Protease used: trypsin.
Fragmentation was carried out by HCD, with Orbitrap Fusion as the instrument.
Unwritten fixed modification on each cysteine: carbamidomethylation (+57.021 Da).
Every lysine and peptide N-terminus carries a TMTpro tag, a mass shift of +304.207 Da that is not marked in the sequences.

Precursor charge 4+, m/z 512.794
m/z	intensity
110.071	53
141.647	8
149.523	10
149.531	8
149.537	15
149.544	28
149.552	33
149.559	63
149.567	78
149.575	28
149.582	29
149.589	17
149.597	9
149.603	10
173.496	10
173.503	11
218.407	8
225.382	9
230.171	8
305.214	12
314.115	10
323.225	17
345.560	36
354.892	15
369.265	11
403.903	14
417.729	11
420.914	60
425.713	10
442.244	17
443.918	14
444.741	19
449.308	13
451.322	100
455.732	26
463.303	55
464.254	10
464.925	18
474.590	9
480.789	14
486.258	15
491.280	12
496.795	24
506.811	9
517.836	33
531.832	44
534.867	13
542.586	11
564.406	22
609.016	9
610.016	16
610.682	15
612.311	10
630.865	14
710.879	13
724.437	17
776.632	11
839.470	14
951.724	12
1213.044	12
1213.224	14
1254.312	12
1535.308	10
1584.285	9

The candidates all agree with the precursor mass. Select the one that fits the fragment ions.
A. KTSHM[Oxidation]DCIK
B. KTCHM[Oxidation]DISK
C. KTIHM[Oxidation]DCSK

A; KTSHM[Oxidation]DCIK. Matched b and y ions per candidate: 10 for A, 2 for B and 2 for C.

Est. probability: 0.99
Explained peaks:
Imm-H: 110.071
cleaved tag: 305.214
b4^3+: 354.892
b1^2+: 369.265
b5^3+: 403.903
b6^3+: 442.244
y1: 451.322
b3^2+: 463.303
precursor-CH4SO^4+: 496.795
b4^2+: 531.832
y2: 564.406
y3: 724.437
y4: 839.470